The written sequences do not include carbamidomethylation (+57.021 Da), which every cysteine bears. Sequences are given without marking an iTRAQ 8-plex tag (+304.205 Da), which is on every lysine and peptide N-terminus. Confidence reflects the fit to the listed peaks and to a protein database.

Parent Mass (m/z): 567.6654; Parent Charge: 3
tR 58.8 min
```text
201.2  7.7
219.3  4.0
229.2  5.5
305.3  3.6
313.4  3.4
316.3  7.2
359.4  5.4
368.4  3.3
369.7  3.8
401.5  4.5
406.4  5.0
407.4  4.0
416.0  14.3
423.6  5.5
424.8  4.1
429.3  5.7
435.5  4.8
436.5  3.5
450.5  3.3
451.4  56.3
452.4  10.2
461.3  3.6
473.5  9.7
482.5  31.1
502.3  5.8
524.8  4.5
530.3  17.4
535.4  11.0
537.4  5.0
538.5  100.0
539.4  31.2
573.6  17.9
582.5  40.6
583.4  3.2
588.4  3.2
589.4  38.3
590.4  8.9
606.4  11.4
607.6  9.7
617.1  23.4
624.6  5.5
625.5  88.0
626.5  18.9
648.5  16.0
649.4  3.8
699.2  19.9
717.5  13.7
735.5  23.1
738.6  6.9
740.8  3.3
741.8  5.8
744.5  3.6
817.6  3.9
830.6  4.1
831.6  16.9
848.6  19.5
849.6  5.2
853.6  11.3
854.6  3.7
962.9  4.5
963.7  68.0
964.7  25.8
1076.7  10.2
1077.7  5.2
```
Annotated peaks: 451.4 y1 | 538.5 y2 | 625.5 y3 | 313.4 y3(2+) | 738.6 y4 | 853.6 y5 | 406.4 b1 | 535.4 b2 | 735.5 b4 | 848.6 b5 | 963.7 b6 | 482.5 b6(2+) | 1076.7 b7 | 582.5 b8(2+) | 717.5 b4-H2O | 416.0 b5-H2O(2+) | 473.5 b6-H2O(2+) | 573.6 b8-H2O(2+) | 617.1 b9-H2O(2+) | 648.5 b3 or y9(2+) | 452.4 y1+i | 539.4 y2+i | 626.5 y3+i | 849.6 b5+i | 854.6 y5+i | 964.7 b6+i | 1077.7 b7+i
First choice: TELSIDISSK
Conf.: firm
Close rivals: -
Elemental formula: C60[13C]14H129N17[15N]2O25
Calculated monoisotopic mass: 1699.9817 Da
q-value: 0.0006

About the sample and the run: This sample is of Rattus rattus origin. Sample conditions: material: INS-1E insulinoma cells; strain: INS-1E. Enzymatic digestion was performed using trypsin. The spectra come from LTQ Orbitrap Velos, and fragmentation was by CID. Fragment masses are of low resolution, good to about 0.5 m/z.